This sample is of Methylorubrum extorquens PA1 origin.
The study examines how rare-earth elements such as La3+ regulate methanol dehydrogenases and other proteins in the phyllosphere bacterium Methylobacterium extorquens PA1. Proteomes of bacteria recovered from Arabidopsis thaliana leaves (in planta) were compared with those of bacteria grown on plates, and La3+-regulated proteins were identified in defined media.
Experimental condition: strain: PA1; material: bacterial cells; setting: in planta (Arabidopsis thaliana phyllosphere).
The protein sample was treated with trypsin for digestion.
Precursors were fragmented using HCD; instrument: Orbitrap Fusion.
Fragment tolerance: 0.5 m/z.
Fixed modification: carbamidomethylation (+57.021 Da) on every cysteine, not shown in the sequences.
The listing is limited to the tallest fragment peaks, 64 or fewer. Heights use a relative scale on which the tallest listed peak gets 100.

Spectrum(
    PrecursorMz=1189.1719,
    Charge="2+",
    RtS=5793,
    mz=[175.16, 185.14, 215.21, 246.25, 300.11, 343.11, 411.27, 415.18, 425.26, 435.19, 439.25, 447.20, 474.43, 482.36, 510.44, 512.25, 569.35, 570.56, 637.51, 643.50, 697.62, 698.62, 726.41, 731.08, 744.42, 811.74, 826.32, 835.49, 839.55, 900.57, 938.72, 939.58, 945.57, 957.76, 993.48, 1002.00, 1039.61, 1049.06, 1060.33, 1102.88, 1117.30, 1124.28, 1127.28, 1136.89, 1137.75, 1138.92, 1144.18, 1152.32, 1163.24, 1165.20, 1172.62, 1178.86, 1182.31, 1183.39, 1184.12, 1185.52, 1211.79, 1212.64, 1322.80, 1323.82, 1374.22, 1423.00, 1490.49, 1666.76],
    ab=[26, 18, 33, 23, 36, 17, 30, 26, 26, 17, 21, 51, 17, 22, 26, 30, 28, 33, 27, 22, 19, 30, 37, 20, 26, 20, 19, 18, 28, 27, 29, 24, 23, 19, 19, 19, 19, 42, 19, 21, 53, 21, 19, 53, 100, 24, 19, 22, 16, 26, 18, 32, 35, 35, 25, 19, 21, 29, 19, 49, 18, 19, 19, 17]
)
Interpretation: ELTIASELVVGEPAATVQPILAR
Probability: 90%
Competing matches: none in contention
Modified residues: none
Elemental formula: C106H181N27O34
Mass error: +1.2 ppm
Intensity explained: 23%
Interpreted peaks:
175.16,y1
215.21,a2
246.25,y2
439.25,b4-H2O
510.44,b5-H2O
569.35,y5
697.62,y6
726.41,b7-H2O
744.42,b7
839.55,b8-H2O
938.72,b9-H2O
1039.61,y10
1136.89,y11
1322.80,y13